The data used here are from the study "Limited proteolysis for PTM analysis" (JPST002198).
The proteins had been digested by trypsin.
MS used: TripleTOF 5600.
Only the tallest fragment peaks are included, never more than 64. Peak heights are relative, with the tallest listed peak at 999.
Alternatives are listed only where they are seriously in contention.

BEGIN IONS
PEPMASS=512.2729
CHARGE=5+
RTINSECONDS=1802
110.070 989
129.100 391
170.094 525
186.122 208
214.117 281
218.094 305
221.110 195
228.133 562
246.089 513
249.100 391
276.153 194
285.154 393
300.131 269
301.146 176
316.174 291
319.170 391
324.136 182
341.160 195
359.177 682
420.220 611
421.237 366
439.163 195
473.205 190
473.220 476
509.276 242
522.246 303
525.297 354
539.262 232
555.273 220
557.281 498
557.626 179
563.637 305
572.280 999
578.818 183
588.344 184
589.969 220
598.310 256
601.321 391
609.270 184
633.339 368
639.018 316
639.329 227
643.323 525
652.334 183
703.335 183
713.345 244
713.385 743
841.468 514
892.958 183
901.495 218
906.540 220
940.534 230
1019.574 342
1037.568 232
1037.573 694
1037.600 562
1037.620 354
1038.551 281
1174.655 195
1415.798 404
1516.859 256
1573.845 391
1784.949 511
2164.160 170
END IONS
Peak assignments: b5 = 572.280, H immonium = 110.070, b20³⁺ = 713.385, y10 = 1037.573, b3 = 359.177, y4 = 420.220, b6 = 643.323, y8 = 841.468, b2 = 246.089, y17-NH3 = 1784.949, y5 = 557.281, b4 = 473.220, y13 = 1415.798, y3 = 319.170, y17³⁺ = 601.321, y15 = 1573.845, y8²⁺ = 421.237, y15³⁺ = 525.297, y10-H2O = 1019.574, y18³⁺ = 639.018, a2 = 218.094, internal NV = 214.117, y14 = 1516.859, y5-H2O = 539.262, y9 = 940.534, y6-NH3 = 639.329, b3-H2O = 341.160, y11 = 1174.655, y11-H2O²⁺ = 578.818, y17-NH3²⁺ = 892.958
First choice: NMINVALNNGTLQHPVKGVHTGSR
Estimated confidence: near certain, 99%
Mass error: -2.4 ppm; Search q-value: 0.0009; From protein: Small ribosomal subunit protein uS5 (rpsE, P0A7W3); Observed mass: 2556.328 Da; Order taken from the database: N1-M2, L12-Q13, K17-V19, G22-R24